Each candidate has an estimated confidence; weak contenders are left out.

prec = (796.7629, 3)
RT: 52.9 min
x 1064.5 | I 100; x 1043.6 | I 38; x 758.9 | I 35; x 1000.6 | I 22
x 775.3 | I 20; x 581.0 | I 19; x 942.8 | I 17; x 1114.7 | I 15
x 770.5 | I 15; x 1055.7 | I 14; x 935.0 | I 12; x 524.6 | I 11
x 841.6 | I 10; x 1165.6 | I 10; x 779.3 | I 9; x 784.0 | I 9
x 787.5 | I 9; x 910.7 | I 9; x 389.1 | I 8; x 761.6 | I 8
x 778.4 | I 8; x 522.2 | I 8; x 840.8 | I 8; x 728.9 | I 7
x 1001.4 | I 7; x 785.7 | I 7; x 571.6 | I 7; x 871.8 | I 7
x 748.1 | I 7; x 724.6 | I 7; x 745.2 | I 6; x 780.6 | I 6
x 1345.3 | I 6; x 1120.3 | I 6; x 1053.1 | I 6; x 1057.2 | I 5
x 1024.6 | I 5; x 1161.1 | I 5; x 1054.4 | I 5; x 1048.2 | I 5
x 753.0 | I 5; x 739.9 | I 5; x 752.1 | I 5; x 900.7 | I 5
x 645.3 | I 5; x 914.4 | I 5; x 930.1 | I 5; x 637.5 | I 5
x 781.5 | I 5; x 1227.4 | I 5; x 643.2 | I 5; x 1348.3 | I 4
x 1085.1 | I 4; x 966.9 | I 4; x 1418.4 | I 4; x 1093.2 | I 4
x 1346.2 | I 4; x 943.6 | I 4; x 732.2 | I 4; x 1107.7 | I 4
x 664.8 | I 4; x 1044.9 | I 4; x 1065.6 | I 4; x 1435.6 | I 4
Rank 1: IM[Oxidation]QDGFQVILLAPALADDWKK
Probability correct: 0.99
Runners-up: none in contention
Modified residues: oxidation on M2
Molecular formula: C110H174N26O31S
Calculated monoisotopic mass: 2387.2559 Da
Backbone bonds with an ion: 6 of 20
From protein: Glycoside hydrolase family 95 (Amuc_0186, B2UM81)
Residues: 705-725
Order taken from the database: G5-L11, P13-K21
Fragment matches:
m/z 389.1: b3
m/z 758.9: y20^3+
m/z 942.8: y17^2+
m/z 1000.6: y18^2+
m/z 1043.6: y9
m/z 1055.7: y19-18^2+
m/z 1064.5: y19^2+
m/z 1114.7: y10

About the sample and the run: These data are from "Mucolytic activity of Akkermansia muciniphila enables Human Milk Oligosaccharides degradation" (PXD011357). Species: Akkermansia muciniphila ATCC BAA-835. Cell pellets lysed in SDS/DTT buffer by sonication; 40 µg protein run on a Bis-Tris gel, each lane cut into 3 slices, in-gel trypsin digestion; nLC-MS/MS on LTQ-Orbitrap XL, MaxQuant label-free quantification. Sample conditions: strain: Muc T (ATCC BAA-835); material: cells; genotype: wild type; medium: basal medium with 0.5% purified mucin; time: 15 h. The protein sample was treated with trypsin for digestion. Which fragmentation method? CID. Fragment tolerance: 0.5 m/z.